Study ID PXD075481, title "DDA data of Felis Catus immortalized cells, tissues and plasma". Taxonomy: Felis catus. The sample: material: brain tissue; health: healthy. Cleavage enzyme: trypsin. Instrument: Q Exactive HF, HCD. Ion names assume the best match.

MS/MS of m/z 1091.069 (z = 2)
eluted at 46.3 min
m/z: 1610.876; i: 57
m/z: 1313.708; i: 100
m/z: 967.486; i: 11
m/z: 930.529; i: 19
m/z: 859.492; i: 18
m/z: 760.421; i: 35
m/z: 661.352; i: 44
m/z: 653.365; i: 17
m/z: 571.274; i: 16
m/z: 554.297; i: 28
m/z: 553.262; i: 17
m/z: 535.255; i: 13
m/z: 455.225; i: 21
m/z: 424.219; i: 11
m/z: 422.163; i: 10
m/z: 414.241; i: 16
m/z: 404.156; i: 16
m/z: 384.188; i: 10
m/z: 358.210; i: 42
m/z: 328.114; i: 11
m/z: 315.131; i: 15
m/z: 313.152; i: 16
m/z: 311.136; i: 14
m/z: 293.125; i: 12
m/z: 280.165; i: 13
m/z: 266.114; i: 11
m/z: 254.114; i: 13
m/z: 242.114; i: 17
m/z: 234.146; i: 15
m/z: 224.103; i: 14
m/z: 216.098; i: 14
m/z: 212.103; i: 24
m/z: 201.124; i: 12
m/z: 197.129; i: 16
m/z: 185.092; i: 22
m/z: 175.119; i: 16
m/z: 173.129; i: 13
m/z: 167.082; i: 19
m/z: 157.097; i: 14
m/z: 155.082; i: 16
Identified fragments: 155.082 is b_2 | 157.097 is internal VG | 167.082 is internal PS-H2O | 173.129 is internal SL-CO | 185.092 is internal PS | 201.124 is internal SL | 212.103 is internal PN | 216.098 is internal NT | 224.103 is b_3-H2O | 234.146 is y_2 | 242.114 is b_3 | 311.136 is b_4-H2O | 313.152 is internal PNT | 315.131 is internal GEQ | 384.188 is internal PNTA | 424.219 is b_5-H2O | 455.225 is internal PNTAA | 553.262 is b_6-H2O | 554.297 is internal PNTAAV | 571.274 is b_6 | 661.352 is y_6 | 760.421 is y_7 | 859.492 is y_8 | 930.529 is y_9 | 1313.708 is y_13 | 1610.876 is y_16
Call: GPSSLEPSIPNTAAVVGEQISK
ID confidence: 0.90
Competing matches: n/a
Elemental formula: C94H157N25O34
Bonds covered: 9 of 21